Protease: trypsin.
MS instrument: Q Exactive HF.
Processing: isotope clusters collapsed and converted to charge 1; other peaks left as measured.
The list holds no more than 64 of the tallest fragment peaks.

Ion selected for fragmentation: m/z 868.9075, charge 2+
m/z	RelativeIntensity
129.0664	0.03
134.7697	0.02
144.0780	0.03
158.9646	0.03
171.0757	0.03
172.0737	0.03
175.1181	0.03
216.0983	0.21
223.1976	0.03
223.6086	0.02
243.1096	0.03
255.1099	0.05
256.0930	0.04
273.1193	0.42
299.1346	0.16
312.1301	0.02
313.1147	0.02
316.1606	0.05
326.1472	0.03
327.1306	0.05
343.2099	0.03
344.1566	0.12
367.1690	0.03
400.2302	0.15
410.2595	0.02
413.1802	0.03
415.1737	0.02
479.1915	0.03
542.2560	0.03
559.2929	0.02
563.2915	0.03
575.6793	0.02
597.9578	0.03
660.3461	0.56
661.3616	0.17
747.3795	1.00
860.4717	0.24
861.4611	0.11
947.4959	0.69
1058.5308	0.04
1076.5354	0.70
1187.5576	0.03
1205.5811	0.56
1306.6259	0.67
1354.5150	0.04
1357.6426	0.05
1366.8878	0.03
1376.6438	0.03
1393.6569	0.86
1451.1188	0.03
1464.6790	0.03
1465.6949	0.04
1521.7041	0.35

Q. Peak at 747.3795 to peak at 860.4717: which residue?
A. The interval measures 113.0922 and matches leucine or isoleucine (L/I), residue mass 113.0841.

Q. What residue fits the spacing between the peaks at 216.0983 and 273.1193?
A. Gap 57.0210: glycine (G), residue mass 57.0215.

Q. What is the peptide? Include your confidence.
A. TNGASTEESISPYGPAR, almost certain

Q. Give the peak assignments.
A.
175.1181 → y1
343.2099 → y3
400.2302 → y4
563.2915 → y5
660.3461 → y6
747.3795 → y7
860.4717 → y8
947.4959 → y9
1076.5354 → y10
1205.5811 → y11
1306.6259 → y12
1393.6569 → y13
1464.6790 → y14
1521.7041 → y15
216.0983 → b2
273.1193 → b3
344.1566 → b4
1058.5308 → y10-H2O
1187.5576 → y11-H2O
1376.6438 → y13-NH3
255.1099 → b3-H2O
256.0930 → b3-NH3
326.1472 → b4-H2O
327.1306 → b4-NH3
413.1802 → b5-H2O
316.1606 → a4
129.0664 → internal GA
243.1096 → internal NGA
1465.6949 → y14 isotope

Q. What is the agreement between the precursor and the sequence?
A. The calculated m/z comes out at 868.9079, for an error of -0.5 ppm.